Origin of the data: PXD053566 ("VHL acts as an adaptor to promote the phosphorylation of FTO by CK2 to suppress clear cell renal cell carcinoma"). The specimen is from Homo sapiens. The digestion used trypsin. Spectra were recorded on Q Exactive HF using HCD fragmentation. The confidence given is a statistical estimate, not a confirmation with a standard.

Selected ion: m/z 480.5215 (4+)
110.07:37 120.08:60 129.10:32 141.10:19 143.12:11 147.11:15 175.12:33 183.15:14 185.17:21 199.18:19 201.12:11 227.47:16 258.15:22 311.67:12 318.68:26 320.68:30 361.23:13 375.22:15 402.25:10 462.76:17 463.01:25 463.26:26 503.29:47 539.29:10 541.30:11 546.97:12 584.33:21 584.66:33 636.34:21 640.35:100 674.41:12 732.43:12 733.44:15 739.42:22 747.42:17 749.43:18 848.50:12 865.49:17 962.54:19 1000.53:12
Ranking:
- [+57.0215]-APIRPDIVNFVHTNLR (confidence 0.30)
- APIRPD[+57.0215]IVNFVHTNLR (confidence 0.05)
Labelled peaks for the first candidate:
640.35  y5
120.08  Imm-F
503.29  y4
110.07  Imm-H
175.12  y1
320.68  y5^2
739.42  y6
311.67  y5-H2O^2
1000.53  y8
541.30  y9-H2O^2
402.25  y3